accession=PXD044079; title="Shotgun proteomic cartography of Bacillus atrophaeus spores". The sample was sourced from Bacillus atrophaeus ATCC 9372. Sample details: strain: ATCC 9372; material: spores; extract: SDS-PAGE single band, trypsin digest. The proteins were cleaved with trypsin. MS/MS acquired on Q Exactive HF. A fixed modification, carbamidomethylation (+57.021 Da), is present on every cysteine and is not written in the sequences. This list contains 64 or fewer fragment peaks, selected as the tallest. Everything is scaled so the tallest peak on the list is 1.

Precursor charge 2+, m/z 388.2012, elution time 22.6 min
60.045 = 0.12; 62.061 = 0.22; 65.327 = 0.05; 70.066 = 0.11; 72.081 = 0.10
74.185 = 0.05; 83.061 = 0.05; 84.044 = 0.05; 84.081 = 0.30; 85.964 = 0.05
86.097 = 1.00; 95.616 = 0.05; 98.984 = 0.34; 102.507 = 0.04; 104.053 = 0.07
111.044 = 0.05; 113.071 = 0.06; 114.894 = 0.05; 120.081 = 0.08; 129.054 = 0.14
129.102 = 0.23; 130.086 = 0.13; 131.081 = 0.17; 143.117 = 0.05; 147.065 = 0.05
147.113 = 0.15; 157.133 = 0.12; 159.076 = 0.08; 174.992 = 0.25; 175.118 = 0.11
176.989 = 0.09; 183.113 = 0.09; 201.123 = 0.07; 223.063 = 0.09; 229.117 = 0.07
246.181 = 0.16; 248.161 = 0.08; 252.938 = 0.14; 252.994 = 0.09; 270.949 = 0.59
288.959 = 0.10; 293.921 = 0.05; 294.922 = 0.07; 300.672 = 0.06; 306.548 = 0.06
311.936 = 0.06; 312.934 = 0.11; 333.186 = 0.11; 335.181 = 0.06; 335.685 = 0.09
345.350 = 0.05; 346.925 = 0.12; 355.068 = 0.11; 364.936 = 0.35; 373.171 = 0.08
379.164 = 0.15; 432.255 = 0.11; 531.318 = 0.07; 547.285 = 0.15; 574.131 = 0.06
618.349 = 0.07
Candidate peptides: {"LDDVSAR": "fairly high, 95%"}
Calculated mass: 774.3872 Da
Error: +0.9 ppm
Share of listed intensity explained: 24%
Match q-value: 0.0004
Explained peaks: immonium S at 60.045, immonium V at 72.081, immonium L/I at 86.097, y1 at 175.118, a2 at 201.123, b2 at 229.117, y3 at 333.186, internal-DVSA at 373.171, y4 at 432.255, y5 at 547.285